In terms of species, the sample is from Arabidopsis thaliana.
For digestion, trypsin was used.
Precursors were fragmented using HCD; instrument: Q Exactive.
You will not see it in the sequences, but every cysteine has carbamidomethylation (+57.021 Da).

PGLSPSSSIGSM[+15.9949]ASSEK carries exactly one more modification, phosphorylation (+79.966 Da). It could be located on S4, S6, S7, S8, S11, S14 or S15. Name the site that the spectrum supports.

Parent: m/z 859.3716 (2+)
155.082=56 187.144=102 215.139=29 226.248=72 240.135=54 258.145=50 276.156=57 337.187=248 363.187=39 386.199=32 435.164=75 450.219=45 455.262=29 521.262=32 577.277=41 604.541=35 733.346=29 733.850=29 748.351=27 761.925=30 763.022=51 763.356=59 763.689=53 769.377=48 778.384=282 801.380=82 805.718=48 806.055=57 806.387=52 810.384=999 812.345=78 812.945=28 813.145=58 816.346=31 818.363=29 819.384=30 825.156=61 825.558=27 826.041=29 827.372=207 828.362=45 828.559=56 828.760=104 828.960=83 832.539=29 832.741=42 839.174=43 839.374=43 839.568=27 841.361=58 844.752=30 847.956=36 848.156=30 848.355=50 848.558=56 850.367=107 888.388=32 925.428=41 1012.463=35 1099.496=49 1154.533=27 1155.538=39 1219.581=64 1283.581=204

The modification is assigned to S4: PGLS[+79.9663]PSSSIGSM[+15.9949]ASSEK. For b4 at 435.164 and y13 at 1283.581, S4 gives a match and placement on S6 gives none. The signal assigned to b4 at 435.164 and y13 at 1283.581 is compatible with S4 and not with S7. The observation of b4 at 435.164, y10 at 1012.463 and y13 at 1283.581 is consistent with S4 and inconsistent with S8.

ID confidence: confident
Fragment matches: b2 at 155.082, y2-H2O at 258.145, y2 at 276.156, b4-H3PO4 at 337.187, y3 at 363.187, b4 at 435.164, y4 at 450.219, y5 at 521.262, y15-H3PO4(2+) at 733.346, y15-H3PO4(2+) iso1 at 733.850, y8-CH4SO at 748.351, p-H3PO4(2+) at 810.384, y8 at 812.345, p-CH4SO(2+) at 827.372, p-H2O(2+) at 850.367, b9-H2O at 888.388, y9 at 925.428, y10 at 1012.463, y11 at 1099.496, y13-CH4SO at 1219.581, y13 at 1283.581